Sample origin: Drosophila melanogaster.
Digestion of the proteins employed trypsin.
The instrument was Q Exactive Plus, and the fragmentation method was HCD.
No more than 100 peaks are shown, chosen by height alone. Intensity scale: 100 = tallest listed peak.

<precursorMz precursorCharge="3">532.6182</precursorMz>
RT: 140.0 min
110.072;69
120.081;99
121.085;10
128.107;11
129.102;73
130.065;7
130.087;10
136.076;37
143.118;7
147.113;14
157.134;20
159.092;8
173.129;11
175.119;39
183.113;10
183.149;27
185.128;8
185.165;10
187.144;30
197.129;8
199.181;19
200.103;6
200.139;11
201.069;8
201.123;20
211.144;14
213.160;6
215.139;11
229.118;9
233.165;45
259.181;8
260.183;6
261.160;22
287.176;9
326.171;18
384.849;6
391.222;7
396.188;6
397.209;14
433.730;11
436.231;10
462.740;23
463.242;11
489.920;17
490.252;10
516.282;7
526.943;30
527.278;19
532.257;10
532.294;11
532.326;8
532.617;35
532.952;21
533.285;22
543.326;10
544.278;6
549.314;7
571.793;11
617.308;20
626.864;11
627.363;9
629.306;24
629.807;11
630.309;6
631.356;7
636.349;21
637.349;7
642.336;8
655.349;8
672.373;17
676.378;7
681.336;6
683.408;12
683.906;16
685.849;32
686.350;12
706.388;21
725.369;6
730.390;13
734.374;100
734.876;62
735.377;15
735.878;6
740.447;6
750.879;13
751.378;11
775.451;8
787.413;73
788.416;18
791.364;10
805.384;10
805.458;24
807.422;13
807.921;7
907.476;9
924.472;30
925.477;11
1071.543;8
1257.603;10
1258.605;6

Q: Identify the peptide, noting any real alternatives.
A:
* KPLDAFHGIC(+125.05)LTR (very high, 99%)

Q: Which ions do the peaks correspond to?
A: y1 175.119 | y4 617.308 | y5 730.390 | y6 787.413 | y7 924.472 | y7 2+ 462.740 | y8 1071.543 | y9 2+ 571.793 | y10 1257.603 | y10 2+ 629.306 | y11 2+ 685.849 | y12 2+ 734.374 | y12 3+ 489.920 | b6 672.373 | b8 2+ 433.730 | y12-H2O 2+ 725.369 | b6-NH3 655.349 | precursor-NH3 3+ 526.943 | precursor 3+ 532.617 | PL-CO internal 183.149 | LT-CO internal 187.144 | LT-H2O internal 197.129 | LD-CO internal 201.123 | PL internal 211.144 | LT internal 215.139 | LD internal 229.118 | PLD internal 326.171 | PLDA internal 397.209 | PLDAF internal 544.278 | PLDAFH internal 681.336 | Imm-H 110.072 | Imm-F 120.081 | Imm-F M+1 121.085 | y7 2+ M+1 463.242 | y12 3+ M+1 490.252 | precursor-NH3 3+ M+1 527.278 | precursor 3+ M+1 532.952 | precursor 3+ M+2 533.285 | y10 2+ M+1 629.807 | y10 2+ M+2 630.309 | y11 2+ M+1 686.350 | y12 2+ M+1 734.876 | y12 2+ M+2 735.377 | y12 2+ M+3 735.878 | y6 M+1 788.416 | y7 M+1 925.477 | y10 M+1 1258.605